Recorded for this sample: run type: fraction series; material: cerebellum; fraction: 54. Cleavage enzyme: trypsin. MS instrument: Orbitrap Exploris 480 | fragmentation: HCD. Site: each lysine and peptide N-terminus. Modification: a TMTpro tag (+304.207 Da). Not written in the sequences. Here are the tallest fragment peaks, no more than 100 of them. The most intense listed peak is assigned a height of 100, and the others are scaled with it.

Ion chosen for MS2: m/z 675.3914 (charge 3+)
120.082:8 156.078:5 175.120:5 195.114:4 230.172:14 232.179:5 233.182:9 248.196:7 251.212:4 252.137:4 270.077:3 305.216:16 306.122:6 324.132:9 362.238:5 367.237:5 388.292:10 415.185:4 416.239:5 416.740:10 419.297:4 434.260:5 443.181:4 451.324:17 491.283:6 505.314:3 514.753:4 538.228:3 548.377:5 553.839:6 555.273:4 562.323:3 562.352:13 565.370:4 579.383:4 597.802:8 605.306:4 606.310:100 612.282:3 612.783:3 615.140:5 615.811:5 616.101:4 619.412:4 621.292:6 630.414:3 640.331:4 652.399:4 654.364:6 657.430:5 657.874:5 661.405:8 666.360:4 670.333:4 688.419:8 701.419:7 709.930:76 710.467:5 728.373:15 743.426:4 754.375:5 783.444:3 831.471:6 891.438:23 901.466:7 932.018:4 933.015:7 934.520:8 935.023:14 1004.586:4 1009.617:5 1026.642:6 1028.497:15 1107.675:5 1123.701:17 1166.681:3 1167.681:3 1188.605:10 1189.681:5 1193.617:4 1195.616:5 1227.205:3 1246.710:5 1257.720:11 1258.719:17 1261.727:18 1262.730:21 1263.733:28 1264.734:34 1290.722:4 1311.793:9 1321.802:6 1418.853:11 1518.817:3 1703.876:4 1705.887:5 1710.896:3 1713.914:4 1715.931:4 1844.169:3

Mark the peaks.
606.310: b(3), 709.930: y(10)(2+), 451.324: y(1), 1123.701: y(7), 305.216: intact tag, 562.352: y(7)(2+), 1418.853: y(10), 661.405: y(9)(2+), 901.466: b(6), 701.419: y(10)-NH3(2+), 1026.642: y(6), 553.839: y(7)-NH3(2+), 491.283: b(2), 1321.802: y(9), 1009.617: y(6)-NH3, 362.238: b(1), 579.383: y(2), 666.360: b(10)-NH3(2+), 652.399: y(9)-H2O(2+), 505.314: y(6)-NH3(2+)

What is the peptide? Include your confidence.
GEDPPTPPPRPQK, 0.99